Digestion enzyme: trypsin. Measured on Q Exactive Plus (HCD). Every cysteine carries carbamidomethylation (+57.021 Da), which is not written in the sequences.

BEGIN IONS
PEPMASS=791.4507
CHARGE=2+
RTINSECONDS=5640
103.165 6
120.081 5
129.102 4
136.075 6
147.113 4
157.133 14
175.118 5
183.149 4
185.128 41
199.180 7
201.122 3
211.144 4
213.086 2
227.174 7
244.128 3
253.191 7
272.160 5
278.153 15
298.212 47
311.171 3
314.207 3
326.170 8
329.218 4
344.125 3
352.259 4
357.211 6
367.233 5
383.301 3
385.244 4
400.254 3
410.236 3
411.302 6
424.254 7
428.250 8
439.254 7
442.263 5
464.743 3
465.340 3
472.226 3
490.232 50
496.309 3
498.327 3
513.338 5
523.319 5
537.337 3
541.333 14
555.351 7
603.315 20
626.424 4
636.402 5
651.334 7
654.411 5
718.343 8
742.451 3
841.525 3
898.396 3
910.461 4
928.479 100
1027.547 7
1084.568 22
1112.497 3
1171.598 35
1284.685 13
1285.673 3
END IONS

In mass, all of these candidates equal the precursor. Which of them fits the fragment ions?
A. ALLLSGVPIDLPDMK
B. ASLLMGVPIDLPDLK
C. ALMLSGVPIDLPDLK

Option A, ALLLSGVPIDLPDMK.

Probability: 99%
Explained peaks: y1 (147.113), y2 (278.153), y4 (490.232), y5 (603.315), y6 (718.343), y8 (928.479), y8^2+ (464.743), y9 (1027.547), y10 (1084.568), y11 (1171.598), y12 (1284.685), b2 (185.128), b3 (298.212), b5 (498.327), b6 (555.351), b7 (654.411), y1-H2O (129.102), y4-H2O (472.226), y8-H2O (910.461), b6-H2O (537.337), b7-H2O (636.402), a2 (157.133), a7 (626.424), PI-CO internal (183.149), LL-CO internal (199.180), LS internal (201.122), PI internal (211.144), PD internal (213.086), LL internal (227.174), SGV internal (244.128), LLS internal (314.207), PID internal (326.170), PDM internal (344.125), LSGV internal (357.211), GVPI internal (367.233), PIDL internal (439.254), PIDLPD internal (651.334)